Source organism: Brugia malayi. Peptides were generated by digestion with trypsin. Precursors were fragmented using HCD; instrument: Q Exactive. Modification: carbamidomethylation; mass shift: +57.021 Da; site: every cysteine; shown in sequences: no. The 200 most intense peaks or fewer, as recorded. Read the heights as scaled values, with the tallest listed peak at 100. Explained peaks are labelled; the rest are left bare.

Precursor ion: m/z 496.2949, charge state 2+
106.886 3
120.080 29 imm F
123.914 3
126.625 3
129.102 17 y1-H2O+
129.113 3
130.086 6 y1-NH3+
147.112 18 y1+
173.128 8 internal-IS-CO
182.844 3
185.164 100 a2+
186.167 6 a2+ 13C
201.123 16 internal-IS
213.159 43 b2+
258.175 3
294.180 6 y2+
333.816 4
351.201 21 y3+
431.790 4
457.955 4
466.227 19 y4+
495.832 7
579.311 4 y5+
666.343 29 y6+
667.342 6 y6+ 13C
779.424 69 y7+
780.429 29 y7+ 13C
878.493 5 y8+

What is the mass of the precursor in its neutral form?
In daltons, 990.575, from (m/z − 1.00728) × 2.

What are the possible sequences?
  LVISLDGFK, very strong, 99%

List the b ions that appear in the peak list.
b2.